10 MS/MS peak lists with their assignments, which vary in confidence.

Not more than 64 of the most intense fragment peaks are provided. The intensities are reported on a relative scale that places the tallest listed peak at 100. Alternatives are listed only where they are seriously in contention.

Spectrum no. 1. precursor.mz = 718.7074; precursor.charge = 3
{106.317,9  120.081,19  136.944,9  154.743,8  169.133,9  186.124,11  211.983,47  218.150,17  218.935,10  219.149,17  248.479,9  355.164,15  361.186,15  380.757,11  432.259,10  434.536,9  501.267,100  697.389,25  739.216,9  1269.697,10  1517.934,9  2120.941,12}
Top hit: VFNVLGENIDLNEPVPADAK
Match confidence: 60%
Not ruled out: none found
Fragment assignments: F immonium at 120.081, y2 at 218.150, a2 at 219.149, internal PADA at 355.164, b3 at 361.186, y5 at 501.267, y7 at 697.389

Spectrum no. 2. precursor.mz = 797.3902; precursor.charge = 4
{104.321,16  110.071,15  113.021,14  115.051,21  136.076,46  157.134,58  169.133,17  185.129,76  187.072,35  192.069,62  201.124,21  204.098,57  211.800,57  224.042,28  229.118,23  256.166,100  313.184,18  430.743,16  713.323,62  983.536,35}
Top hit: LAALGADIERVNDESASEQENKEVVSDLNA
Match confidence: 60%
Not ruled out: none found
Fragment assignments: a2 at 157.134, b2 at 185.129, y2-NH3 at 187.072, internal DI-CO at 201.124, y2 at 204.098, internal DI at 229.118, b3 at 256.166, internal AALG at 313.184

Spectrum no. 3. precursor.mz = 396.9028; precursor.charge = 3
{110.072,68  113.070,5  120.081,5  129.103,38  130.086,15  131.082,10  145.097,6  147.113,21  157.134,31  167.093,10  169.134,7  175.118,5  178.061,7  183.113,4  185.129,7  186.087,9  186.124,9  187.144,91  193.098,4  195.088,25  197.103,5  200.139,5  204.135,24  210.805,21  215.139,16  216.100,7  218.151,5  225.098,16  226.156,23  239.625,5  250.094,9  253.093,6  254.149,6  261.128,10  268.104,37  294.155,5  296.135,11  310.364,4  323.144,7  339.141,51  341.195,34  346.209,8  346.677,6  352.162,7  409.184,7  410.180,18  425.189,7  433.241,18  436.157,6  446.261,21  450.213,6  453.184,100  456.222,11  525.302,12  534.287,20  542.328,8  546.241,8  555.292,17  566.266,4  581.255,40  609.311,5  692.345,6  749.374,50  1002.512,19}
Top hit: KTVVNITSGAAK
Match confidence: 90%
Not ruled out: none found
Elemental formula: C51H93N15O17 | Precursor error: -0.7 ppm | Species: Bacillus subtilis
Fragment assignments: y1-H2O at 129.103, y1-NH3 at 130.086, y3 2+ at 145.097, y1 at 147.113, y2-H2O at 200.139, y2 at 218.151, y4 at 346.209, y5 at 433.241, b5-NH3 at 525.302, y6 at 534.287, b5 at 542.328

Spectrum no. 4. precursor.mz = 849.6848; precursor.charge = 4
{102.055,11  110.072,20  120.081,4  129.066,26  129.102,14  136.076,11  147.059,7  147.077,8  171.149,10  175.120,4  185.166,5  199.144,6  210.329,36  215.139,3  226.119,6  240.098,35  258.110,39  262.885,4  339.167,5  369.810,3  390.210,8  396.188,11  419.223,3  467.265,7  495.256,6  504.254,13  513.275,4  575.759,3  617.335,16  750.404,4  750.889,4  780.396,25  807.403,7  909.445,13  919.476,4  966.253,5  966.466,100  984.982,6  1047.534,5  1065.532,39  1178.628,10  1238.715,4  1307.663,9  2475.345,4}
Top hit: EQVGVIHGIAHC[+71.0371]IAFANKEELVGEYLNTNR
Match confidence: 90%
Not ruled out: none found
Species: Bacillus subtilis
Fragment assignments: a1 at 102.055, H immonium at 110.072, F immonium at 120.081, Y immonium at 136.076, y1 at 175.120, b2-H2O at 240.098, b2 at 258.110, b3-H2O at 339.167, y3 at 390.210, b4-H2O at 396.188, b9 2+ at 467.265, b5-H2O at 495.256, y4 at 504.254, b5 at 513.275, y5 at 617.335, b14 2+ at 750.404, y6 at 780.396, y7 at 909.445, y8 at 966.466, y9-H2O at 1047.534, y9 at 1065.532, y10 at 1178.628, y11 at 1307.663

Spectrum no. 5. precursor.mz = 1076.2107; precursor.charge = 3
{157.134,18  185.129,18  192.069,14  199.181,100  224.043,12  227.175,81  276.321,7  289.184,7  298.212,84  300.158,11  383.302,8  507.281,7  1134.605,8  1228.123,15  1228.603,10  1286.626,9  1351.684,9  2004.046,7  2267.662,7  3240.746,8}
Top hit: LIAIDMDGTLLNDHHEVTEEVRDALHAAK
Match confidence: 60%
Not ruled out: none found
Fragment assignments: internal IA-CO at 157.134, internal IA at 185.129, a2 at 199.181, b2 at 227.175, y3 at 289.184, b3 at 298.212, internal AID at 300.158, y22 2+ at 1228.123

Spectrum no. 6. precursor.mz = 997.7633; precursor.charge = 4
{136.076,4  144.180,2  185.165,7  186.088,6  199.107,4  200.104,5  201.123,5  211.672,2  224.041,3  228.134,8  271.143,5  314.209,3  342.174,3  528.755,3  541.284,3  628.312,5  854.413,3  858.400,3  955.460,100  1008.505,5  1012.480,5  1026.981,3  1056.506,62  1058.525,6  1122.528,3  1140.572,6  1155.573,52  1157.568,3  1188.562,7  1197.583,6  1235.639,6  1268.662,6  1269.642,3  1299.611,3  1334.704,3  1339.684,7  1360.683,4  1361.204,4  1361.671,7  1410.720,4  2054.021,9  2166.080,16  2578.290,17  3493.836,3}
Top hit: RDQVGMTITDAIGQSVAHTAINLNAAAIVTPTESGHTAR
Match confidence: 90%
Not ruled out: none found
Elemental formula: C167H279N53O58S | Precursor error: +0.2 ppm | Species: Bacillus subtilis
Fragment assignments: internal GQ at 186.088, internal TP at 199.107, internal VT at 201.123, internal QV at 228.134, y5 2+ at 271.143, internal IVT at 314.209, internal NLN at 342.174, y10 2+ at 528.755, y5 at 541.284, y6 at 628.312, y8 at 858.400, y9 at 955.460, y10 at 1056.506, b22 2+ at 1140.572, y11 at 1155.573, b11 at 1188.562, y12 at 1268.662, y13 at 1339.684, b27 2+ at 1360.683, y14 at 1410.720, b21 at 2166.080, b25 at 2578.290

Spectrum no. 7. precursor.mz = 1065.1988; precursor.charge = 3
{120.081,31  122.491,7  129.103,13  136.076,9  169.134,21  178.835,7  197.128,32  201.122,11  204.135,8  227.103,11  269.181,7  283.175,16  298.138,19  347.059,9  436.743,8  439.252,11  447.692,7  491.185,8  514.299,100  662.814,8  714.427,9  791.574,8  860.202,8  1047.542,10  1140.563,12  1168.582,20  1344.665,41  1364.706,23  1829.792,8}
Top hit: [Gln->pyro-Glu]-QVVPVHYNTFPVIEQDPEAFADSLPGGVGK
Match confidence: 60%
Not ruled out: none found
Fragment assignments: F immonium at 120.081, y1-H2O at 129.103, Y immonium at 136.076, internal VP-CO at 169.134, internal VP at 197.128, internal SL at 201.122, y2 at 204.135, internal PE at 227.103, y6 at 514.299, y8 at 714.427, y11 at 1047.542, b10 at 1168.582, y14 at 1344.665, b12 at 1364.706

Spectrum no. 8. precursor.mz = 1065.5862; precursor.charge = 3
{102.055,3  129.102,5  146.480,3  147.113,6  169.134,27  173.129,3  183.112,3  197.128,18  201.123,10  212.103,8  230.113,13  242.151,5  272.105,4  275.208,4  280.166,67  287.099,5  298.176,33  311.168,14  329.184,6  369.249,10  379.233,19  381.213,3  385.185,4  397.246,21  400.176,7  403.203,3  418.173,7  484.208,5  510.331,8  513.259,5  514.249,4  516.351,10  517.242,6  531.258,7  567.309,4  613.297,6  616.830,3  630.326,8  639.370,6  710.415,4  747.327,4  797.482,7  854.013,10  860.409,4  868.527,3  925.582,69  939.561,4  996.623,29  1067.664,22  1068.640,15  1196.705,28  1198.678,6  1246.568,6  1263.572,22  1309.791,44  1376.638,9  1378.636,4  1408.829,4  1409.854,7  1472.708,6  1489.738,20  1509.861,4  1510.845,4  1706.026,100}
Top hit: IGMTQVFAENGDLIPVTVIEAAPNVVLQKK
Match confidence: 99%
Not ruled out: none found
Elemental formula: C144H240N36O43S | Precursor error: -1.7 ppm | Species: Bacillus subtilis
Fragment assignments: E immonium at 102.055, y1-H2O at 129.102, y1 at 147.113, internal PV-CO at 169.134, internal VT-CO at 173.129, internal VT-H2O at 183.112, internal PV at 197.128, internal VT at 201.123, internal PN at 212.103, internal TQ at 230.113, internal LQ at 242.151, y2 at 275.208, internal PVT-H2O at 280.166, internal NGD at 287.099, internal PVT at 298.176, internal TQV at 329.184, b4-H2O at 385.185, internal PVTV at 397.246, b4 at 403.203, internal GMTQ at 418.173, internal PVTVI at 510.331, b5-H2O at 513.259, y4 at 516.351, b5 at 531.258, b6-NH3 at 613.297, b6 at 630.326, internal PVTVIE at 639.370, y8 at 925.582, y9 at 996.623, y10 at 1067.664, y11 at 1196.705, b12 at 1263.572, y12 at 1309.791, b13 at 1376.638, b14-NH3 at 1472.708, b14 at 1489.738, y16 at 1706.026

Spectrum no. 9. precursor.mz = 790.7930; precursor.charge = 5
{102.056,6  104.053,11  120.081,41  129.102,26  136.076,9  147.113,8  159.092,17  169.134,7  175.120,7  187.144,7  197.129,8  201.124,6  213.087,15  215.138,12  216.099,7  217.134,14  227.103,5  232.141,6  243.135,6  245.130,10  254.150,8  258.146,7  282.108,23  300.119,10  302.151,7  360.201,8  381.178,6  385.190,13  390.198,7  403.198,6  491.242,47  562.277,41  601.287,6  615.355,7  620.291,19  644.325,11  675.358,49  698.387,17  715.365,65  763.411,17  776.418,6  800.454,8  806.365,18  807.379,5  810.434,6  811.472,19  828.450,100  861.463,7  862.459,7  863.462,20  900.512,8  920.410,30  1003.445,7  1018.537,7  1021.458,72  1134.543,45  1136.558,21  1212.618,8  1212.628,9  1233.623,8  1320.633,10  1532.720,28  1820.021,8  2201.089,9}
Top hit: KVTAEDALPFGTVLTLAATGSEMNPDSVITNWETNEK
Match confidence: 90%
Not ruled out: none found
Elemental formula: C172H273N43O61S | Precursor error: -0.4 ppm | Species: Bacillus subtilis
Fragment assignments: E immonium at 102.056, M immonium at 104.053, F immonium at 120.081, y1-H2O at 129.102, y1 at 147.113, W immonium at 159.092, internal LT-CO at 187.144, internal LT-H2O at 197.129, internal VT at 201.124, internal PD at 213.087, internal LT at 215.138, internal TN at 216.099, internal PF-CO at 217.134, internal PF at 245.130, y2-H2O at 258.146, internal PDS-H2O at 282.108, internal PDS at 300.119, internal PFG at 302.151, y3 at 390.198, internal PFGT at 403.198, y4 at 491.242, y5 at 620.291, b6 at 644.325, b7 at 715.365, b15-H2O 2+ at 763.411, a8 at 800.454, y6 at 806.365, b8-H2O at 810.434, b8 at 828.450, y7 at 920.410, y8-H2O at 1003.445, y8 at 1021.458, y9 at 1134.543, b12-H2O at 1212.628, y10 at 1233.623, y11 at 1320.633, y13 at 1532.720

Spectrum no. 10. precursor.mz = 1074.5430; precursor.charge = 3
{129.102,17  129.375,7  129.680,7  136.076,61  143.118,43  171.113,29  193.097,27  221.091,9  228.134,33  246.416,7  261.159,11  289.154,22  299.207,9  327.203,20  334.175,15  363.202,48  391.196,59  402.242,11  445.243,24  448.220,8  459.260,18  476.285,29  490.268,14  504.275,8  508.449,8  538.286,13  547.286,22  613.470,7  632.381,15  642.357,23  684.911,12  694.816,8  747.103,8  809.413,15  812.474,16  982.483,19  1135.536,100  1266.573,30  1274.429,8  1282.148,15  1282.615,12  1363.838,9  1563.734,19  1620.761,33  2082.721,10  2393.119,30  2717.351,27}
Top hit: GIGYLGVGISGGEVGALTGPSIMPGGDRDVYEK
Match confidence: 90%
Not ruled out: none found
Elemental formula: C141H225N37O47S | Precursor error: -0.1 ppm | Species: Bacillus subtilis
Fragment assignments: y1-H2O at 129.102, Y immonium at 136.076, a2 at 143.118, b2 at 171.113, internal GY-CO at 193.097, internal GY at 221.091, b3 at 228.134, internal LGVG at 327.203, internal IGY at 334.175, a4 at 363.202, b4 at 391.196, a5 at 476.285, b5 at 504.275, y4 at 538.286, b7-H2O at 642.357, y6 at 809.413, b9-H2O at 812.474, y10 at 1135.536, y11 at 1266.573, y14 at 1563.734, y15 at 1620.761

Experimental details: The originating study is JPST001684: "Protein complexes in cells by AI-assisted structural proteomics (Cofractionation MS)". The biological material was derived from Bacillus subtilis subsp. subtilis str. 168. Enzymatic digestion was performed using trypsin. The spectra were recorded on Q Exactive.